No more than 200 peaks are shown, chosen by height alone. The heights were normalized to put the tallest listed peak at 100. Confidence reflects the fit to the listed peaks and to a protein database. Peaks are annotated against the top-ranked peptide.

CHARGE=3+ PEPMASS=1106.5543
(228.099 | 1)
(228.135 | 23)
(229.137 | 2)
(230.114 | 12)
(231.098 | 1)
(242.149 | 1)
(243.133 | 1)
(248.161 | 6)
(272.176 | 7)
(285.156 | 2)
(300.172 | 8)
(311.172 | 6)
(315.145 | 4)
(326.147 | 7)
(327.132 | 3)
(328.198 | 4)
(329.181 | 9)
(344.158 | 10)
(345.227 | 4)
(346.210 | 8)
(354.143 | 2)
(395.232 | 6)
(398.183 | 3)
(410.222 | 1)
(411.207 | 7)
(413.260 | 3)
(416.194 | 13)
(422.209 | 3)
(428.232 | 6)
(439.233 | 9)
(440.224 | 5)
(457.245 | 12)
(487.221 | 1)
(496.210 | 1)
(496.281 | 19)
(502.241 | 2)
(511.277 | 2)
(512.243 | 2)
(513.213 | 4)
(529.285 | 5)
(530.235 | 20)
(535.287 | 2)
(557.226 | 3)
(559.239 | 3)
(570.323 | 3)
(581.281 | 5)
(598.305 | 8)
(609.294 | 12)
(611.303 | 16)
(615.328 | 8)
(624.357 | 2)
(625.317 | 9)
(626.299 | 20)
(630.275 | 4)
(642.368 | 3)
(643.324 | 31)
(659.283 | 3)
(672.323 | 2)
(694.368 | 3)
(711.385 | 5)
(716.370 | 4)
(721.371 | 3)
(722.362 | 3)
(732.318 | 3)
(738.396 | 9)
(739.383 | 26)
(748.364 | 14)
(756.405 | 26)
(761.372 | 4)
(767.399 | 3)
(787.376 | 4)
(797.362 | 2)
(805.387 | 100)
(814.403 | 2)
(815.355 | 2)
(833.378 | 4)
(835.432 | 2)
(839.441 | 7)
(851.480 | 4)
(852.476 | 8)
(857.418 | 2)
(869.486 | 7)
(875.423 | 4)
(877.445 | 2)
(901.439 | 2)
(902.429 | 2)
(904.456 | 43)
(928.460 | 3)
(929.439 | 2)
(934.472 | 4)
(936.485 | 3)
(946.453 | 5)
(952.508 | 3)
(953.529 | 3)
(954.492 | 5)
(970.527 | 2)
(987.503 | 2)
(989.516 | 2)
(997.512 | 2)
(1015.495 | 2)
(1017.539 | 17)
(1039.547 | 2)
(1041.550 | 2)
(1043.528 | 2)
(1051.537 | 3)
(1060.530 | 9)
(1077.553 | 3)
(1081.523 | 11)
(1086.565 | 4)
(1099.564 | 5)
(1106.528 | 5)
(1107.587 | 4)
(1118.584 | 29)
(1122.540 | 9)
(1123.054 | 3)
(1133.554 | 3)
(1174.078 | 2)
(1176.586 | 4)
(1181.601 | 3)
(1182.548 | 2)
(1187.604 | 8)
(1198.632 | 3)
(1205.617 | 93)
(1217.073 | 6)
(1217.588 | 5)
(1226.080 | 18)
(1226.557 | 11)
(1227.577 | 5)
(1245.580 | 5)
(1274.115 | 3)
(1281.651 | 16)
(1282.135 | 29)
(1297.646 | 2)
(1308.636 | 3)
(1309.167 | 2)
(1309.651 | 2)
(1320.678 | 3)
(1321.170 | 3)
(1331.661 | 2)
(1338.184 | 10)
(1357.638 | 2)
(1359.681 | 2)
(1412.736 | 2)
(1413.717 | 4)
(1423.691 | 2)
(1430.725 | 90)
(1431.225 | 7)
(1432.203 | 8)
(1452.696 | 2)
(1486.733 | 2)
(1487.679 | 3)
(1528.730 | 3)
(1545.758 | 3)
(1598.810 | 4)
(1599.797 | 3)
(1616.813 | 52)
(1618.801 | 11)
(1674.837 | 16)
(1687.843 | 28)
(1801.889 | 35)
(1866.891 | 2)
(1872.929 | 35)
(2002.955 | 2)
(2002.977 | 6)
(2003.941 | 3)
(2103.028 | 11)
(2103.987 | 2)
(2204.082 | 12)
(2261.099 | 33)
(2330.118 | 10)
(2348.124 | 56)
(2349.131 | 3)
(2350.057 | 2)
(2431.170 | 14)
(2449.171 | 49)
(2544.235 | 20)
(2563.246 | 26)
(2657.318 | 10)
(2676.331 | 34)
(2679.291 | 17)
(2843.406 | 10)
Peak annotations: y10 (1118.58); y13(2+) +PGD (694.37); y15 +SA (1545.76); y16 +E (1674.84); y24(2+) (1309.17); y26(2+) +TW (1452.70); b2 +NL (228.14); b7 (814.40); b11(2+) (642.37); b12 +E (1412.74); b26(2+) (1413.72); y8-17 (875.42); y9-18 (987.50); y14-17(2+) (721.37); y15-17 (1528.73); b2 iso1 (229.14)
Putative IDs: {"NLADTWITRIVEC[+57.0215]AESAPGDLIMVVADMAR": "60%", "LWVDPQDADGNTYGGGSNNLENTIALAKRVK at M+1": "5%", "other": "35%"}
Neutral mass: 3316.641 Da

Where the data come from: The sample was sourced from Enterobacter cloacae. Recorded for this sample: strain: ATCC 23355; material: cell lysate; extract: streptavidin enrichment of click-labelled proteins. Digested with trypsin. Instrument | Q Exactive Plus. Note that fragments of known charge are reported as if singly charged.